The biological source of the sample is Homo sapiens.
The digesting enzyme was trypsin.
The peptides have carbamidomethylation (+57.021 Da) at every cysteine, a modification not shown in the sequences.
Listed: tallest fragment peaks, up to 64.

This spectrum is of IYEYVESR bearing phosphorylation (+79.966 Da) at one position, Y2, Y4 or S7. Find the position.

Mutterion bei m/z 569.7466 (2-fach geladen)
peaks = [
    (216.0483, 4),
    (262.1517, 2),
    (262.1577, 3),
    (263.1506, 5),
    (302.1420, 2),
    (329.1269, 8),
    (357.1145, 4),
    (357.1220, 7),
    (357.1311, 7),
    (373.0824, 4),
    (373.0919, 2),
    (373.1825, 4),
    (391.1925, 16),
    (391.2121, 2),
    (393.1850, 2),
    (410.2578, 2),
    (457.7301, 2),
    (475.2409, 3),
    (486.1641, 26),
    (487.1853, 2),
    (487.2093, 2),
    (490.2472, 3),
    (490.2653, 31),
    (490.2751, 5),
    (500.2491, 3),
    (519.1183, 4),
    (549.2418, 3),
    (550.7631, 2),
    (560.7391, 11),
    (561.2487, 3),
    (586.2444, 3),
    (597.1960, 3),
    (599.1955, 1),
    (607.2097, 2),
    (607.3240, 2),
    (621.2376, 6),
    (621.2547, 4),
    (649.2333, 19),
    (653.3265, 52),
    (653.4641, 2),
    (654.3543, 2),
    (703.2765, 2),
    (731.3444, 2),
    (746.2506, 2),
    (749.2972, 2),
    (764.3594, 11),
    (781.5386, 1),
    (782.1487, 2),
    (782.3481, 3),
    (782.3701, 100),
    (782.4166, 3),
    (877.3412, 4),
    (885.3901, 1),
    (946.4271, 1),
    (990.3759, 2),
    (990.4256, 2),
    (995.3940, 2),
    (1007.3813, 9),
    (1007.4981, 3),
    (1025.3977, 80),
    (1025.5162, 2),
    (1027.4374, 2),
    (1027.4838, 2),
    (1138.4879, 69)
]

So it is Y2: IY(ph)EYVESR. Putting the modification on Y2 matches b3 at 486.1641, y5 at 653.3265 and y6 at 782.3701; putting it on Y4 does not. ion(s): y4 at 490.2653, y5 at 653.3265 and y6 at 782.3701 | fits: Y2 | does not fit: S7.

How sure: almost certain
Matched peaks: 782.3701: y6 | 1025.3977: y7 | 1138.4879: precursor | 653.3265: y5 | 490.2653: y4 | 486.1641: b3 | 649.2333: b4 | 391.1925: y3 | 764.3594: y6-H2O | 560.7391: precursor-H2O²⁺ | 1007.3813: y7-H2O | 329.1269: a2 | 357.1220: b2 | 621.2376: a4 | 877.3412: b6 | 373.1825: y3-H2O | 373.0824: internal Y(ph)E | 262.1517: y2